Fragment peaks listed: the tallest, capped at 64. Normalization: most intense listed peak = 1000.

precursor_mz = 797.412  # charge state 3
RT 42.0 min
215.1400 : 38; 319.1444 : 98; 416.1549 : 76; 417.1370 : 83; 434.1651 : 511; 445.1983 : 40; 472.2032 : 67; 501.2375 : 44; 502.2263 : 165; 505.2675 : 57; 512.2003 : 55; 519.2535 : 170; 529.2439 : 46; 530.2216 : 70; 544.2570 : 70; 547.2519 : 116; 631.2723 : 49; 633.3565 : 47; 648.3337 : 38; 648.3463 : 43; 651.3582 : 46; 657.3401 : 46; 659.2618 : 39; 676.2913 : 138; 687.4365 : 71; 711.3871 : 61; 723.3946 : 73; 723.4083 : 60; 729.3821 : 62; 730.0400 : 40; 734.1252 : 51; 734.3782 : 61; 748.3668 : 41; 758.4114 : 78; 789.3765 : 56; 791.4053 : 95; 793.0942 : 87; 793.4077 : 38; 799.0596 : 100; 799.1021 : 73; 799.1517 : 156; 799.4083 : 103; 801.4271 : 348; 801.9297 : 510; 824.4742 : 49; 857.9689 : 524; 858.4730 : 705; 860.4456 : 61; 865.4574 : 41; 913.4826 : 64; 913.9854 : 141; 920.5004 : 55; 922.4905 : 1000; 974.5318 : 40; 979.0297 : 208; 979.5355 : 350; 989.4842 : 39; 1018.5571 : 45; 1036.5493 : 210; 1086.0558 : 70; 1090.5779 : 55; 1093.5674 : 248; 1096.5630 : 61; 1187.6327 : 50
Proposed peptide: GFNDIEISDVIEAYHEVAIKK
Probability correct: 0.90
Share of listed intensity explained: 71%
Bonds covered: 8 of 20
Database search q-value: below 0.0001
Observed mass: 2389.214 Da
Stretches of unproven order: G1-F2, S8-I11, E12-H15, E16-K21
Matched peaks:
| m/z | ion |
|---|---|
| 416.1549 | b4-H2O |
| 417.1370 | b4-NH3 |
| 434.1651 | b4 |
| 472.2032 | int. NDIE |
| 519.2535 | a5 |
| 529.2439 | b5-H2O |
| 530.2216 | b5-NH3 |
| 547.2519 | b5 |
| 659.2618 | b6-NH3 |
| 676.2913 | b6 |
| 687.4365 | y6 |
| 729.3821 | y19+++ |
| 789.3765 | b7 |
| 791.4053 | p-H2O+++ |
| 801.4271 | y14++ |
| 801.9297 | y14++ 13C |
| 857.9689 | y15++ |
| 858.4730 | y15++ 13C |
| 913.4826 | y16-H2O++ |
| 913.9854 | y16-NH3++ |
| 922.4905 | y16++ |
| 979.0297 | y17++ |
| 979.5355 | y17++ 13C |
| 1036.5493 | y18++ |
| 1093.5674 | y19++ |
| 1187.6327 | y10 |

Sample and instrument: The specimen is from Flavobacterium sp. F52. Peptides were produced with trypsin as the protease. Which instrument? Orbitrap Fusion.